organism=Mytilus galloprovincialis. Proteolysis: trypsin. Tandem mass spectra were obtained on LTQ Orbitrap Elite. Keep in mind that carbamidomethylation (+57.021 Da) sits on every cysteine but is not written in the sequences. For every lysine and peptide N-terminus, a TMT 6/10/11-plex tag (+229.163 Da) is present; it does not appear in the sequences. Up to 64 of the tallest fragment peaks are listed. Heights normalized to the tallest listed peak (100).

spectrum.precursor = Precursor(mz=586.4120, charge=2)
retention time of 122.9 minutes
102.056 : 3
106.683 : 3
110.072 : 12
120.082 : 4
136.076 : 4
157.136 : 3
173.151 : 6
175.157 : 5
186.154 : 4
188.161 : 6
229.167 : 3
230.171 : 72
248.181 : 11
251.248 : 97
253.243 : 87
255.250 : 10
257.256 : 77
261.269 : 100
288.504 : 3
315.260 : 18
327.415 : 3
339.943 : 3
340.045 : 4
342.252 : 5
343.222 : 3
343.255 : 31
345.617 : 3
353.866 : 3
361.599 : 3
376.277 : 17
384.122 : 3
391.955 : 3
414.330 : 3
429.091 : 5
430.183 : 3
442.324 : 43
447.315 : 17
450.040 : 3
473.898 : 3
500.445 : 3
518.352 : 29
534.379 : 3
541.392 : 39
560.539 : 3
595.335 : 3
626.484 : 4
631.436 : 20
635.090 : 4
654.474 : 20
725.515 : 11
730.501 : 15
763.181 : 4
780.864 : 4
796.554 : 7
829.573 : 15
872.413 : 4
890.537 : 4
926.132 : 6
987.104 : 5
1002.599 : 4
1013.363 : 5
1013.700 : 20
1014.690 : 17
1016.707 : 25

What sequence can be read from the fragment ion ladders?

The precursor m/z of 586.4120 at charge 2+ translates to a neutral mass of 1170.809 Da.

Here is the y series, read from the C-terminus and starting from water plus a proton (19.018):
y1 376.277: +357.259 = K(+229.16)
y2 447.315: +71.038 = A
y3 518.352: +71.037 = A
y4 631.436: +113.084 = L/I
y5 730.501: +99.065 = V
y6 829.573: +99.072 = V
MH+ minus the last y ion: 342.24 = L/I with the terminal +229.16

The b ions, taken from the N-terminus, build up from a proton (1.007):
b1 343.255: +342.248 = L/I with the terminal +229.16
b2 442.324: +99.069 = V
b3 541.392: +99.068 = V
b4 654.474: +113.082 = L/I
b5 725.515: +71.041 = A
b6 796.554: +71.039 = A
Step from the last b ion to MH+ less water: 357.25 = K(+229.16)

This spectrum was matched to LVVIAAK, which has a computed mass of 1170.811 Da. Telling L from I takes more than these masses.

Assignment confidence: near certain
Peak annotations: 230.171 [tag ion] | 315.260 [a1] | 343.255 [b1] | 376.277 [y1] | 414.330 [a2] | 442.324 [b2] | 447.315 [y2] | 518.352 [y3] | 541.392 [b3] | 626.484 [a4] | 631.436 [y4] | 654.474 [b4] | 725.515 [b5] | 730.501 [y5] | 796.554 [b6] | 829.573 [y6]